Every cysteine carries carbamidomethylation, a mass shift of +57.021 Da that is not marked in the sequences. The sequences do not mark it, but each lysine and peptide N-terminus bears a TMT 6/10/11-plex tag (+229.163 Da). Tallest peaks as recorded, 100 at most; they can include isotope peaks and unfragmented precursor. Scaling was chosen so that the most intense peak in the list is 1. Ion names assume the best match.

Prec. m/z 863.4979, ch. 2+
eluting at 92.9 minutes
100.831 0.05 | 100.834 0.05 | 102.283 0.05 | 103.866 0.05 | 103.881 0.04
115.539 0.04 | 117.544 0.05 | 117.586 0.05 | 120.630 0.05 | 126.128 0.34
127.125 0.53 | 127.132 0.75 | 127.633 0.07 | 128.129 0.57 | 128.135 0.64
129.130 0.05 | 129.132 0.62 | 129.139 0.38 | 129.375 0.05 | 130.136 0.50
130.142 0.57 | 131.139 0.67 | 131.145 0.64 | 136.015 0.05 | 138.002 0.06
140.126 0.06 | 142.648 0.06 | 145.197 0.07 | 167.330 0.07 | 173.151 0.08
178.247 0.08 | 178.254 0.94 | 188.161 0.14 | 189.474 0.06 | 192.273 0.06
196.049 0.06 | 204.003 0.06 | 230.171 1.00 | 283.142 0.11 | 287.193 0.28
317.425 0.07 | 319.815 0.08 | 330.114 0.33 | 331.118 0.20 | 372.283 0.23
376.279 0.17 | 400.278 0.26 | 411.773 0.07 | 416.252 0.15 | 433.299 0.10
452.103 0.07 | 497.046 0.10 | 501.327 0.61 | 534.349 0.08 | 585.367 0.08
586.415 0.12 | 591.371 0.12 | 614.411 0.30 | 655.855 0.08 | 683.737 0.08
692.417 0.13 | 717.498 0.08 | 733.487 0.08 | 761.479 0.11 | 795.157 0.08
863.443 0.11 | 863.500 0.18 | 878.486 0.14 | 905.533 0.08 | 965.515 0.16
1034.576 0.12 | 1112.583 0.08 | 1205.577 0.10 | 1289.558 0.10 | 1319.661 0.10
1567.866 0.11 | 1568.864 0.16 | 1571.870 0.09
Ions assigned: y1+ at 376.279 | y2+ at 433.299 | y3+ at 534.349 | y4+ at 591.371 | y5+ at 692.417 | y7+ at 878.486 | y8+ at 965.515 | y9+ at 1112.583 | b1+ at 287.193 | b2+ at 400.278 | b3+ at 501.327 | b4+ at 614.411 | b5+ at 761.479 | b7+ at 905.533 | b8+ at 1034.576 | a2+ at 372.283 | a4+ at 586.415 | a5+ at 733.487 | precursor++ at 863.500 | intact tag at 230.171 | tag reporter at 126.128 | tag reporter at 127.125 | tag reporter at 127.132 | tag reporter at 128.129 | tag reporter at 128.135 | tag reporter at 129.130 | tag reporter at 129.132 | tag reporter at 129.139 | tag reporter at 130.136 | tag reporter at 130.142 | tag reporter at 131.139 | tag reporter at 131.145
Peptide matches:
#1 GLTIFSGETGTGK: confident, 99%
Modified residues: only the fixed ones | Elemental formula: C71[13C]8H130N16[15N]2O24 | Calculated monoisotopic mass: 1724.9714 Da | Error: +5.7 ppm | Explained intensity: 69% | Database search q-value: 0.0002 | Source protein: DNA repair protein RecN (Dhaf_3483, B8FQ40) | Location: 23-35 | Residues the ladder does not order: none

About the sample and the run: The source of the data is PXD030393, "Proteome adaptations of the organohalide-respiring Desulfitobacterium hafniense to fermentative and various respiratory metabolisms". The sample derives from Desulfitobacterium hafniense DCB-2. Sample details: strain: DCB-2; material: cells; extract: OFF-Gel peptide fraction; fraction: 07. Protein digestion was performed with trypsin. MS instrument: Orbitrap Fusion Lumos | fragmentation: HCD.